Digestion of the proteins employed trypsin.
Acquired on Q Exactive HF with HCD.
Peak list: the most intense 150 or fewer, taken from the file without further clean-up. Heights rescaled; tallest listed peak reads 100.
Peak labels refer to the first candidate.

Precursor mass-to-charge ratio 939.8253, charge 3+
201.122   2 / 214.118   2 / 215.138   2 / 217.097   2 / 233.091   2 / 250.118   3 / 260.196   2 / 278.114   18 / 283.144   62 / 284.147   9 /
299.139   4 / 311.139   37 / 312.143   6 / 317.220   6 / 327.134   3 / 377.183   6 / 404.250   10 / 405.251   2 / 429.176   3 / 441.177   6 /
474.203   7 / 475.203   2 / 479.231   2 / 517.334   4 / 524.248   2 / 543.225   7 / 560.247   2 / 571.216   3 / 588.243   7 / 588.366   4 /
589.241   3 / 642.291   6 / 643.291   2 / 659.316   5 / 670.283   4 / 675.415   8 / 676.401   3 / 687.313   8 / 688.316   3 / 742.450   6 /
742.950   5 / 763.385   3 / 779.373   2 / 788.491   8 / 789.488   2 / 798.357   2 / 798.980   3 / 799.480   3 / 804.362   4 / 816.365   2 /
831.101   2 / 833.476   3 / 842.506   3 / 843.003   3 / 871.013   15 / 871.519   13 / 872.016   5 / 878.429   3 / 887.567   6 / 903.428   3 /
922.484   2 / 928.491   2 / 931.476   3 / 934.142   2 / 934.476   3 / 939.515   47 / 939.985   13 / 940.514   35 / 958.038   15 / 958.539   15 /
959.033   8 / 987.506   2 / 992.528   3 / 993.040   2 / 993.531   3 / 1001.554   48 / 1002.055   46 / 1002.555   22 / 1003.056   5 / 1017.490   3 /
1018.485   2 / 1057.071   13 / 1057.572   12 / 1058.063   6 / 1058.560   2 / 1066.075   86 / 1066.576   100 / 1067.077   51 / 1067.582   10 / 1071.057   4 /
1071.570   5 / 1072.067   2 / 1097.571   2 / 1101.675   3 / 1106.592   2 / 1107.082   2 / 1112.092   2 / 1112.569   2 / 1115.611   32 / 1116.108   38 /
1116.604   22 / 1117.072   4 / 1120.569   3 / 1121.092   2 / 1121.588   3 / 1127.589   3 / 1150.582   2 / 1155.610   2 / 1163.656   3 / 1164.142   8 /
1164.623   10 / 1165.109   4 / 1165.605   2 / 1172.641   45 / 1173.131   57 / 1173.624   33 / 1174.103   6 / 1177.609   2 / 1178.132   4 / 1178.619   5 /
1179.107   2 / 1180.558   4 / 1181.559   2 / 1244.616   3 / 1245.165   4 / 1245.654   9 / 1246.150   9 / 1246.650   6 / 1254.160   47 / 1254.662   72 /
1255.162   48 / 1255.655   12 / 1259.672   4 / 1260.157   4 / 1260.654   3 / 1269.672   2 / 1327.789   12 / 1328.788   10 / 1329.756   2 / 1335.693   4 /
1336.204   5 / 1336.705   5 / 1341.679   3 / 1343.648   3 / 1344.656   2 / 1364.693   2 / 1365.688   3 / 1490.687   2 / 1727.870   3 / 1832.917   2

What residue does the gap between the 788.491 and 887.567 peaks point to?
The step is 99.076; valine (V) has residue mass 99.068 and matches it.

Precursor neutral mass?
2816.454 Da, from (m/z − 1.00728) × 3.

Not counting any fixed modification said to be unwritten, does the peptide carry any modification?
Affirmative: propionamide on C8.

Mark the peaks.
260.196,y2
317.220,y3
404.250,y4
517.334,y5
588.366,y6
675.415,y7
788.491,y8
887.567,y9
1101.675,y11
1327.789,y13
742.450,y14²⁺
798.980,y15²⁺
842.506,y16²⁺
871.013,y17²⁺
958.038,y18²⁺
1001.554,y19²⁺
1066.075,y20²⁺
1115.611,y21²⁺
1172.641,y22²⁺
1254.160,y23²⁺
1335.693,y24²⁺
311.139,b2
474.203,b3
588.243,b4
687.313,b5
816.365,b6
1490.687,b12
1057.071,y20-H2O²⁺
1106.592,y21-H2O²⁺
1245.165,y23-H2O²⁺
1245.654,y23-NH3²⁺
571.216,b4-NH3
670.283,b5-NH3
798.357,b6-H2O
283.144,a2
560.247,a4
659.316,a5
934.142,precursor-NH3³⁺
201.122,int SL
214.118,int NV
215.138,int TI
250.118,int YN-CO
278.114,int YN
299.139,int YY-CO
327.134,int YY
377.183,int YNV
441.177,int YYN
284.147,a2 iso1
312.143,b2 iso1
405.251,y4 iso1
475.203,b3 iso1
589.241,b4 iso1
688.316,b5 iso1
742.950,y14²⁺ iso1
789.488,y8 iso1
799.480,y15²⁺ iso1
843.003,y16²⁺ iso1
871.519,y17²⁺ iso1
872.016,y17²⁺ iso2
934.476,precursor-NH3³⁺ iso1
958.539,y18²⁺ iso1
959.033,y18²⁺ iso2
1002.055,y19²⁺ iso1
1002.555,y19²⁺ iso2
1003.056,y19²⁺ iso3
1057.572,y20-H2O²⁺ iso1
1066.576,y20²⁺ iso1
1067.077,y20²⁺ iso2
1067.582,y20²⁺ iso3
1116.108,y21²⁺ iso1
1116.604,y21²⁺ iso2
1246.150,y23-NH3²⁺ iso1
1246.650,y23-NH3²⁺ iso2
1254.662,y23²⁺ iso1
1255.162,y23²⁺ iso2
1255.655,y23²⁺ iso3
1328.788,y13 iso1
1336.204,y24²⁺ iso1
1336.705,y24²⁺ iso2

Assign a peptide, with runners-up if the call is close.
FYYNVESC[Propionamide]GSLRPETIVLSALSGLK
Match probability: 90%

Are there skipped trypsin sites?
No site was missed.

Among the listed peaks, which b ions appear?
b2, b3, b4, b5, b6 and b12.

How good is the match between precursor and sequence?
The m/z should be 939.8212 in theory, so the error is +4.3 ppm.

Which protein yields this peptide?
DNA-directed RNA polymerase II subunit RPB3 (POLR2C, P19387), residues 229 to 253.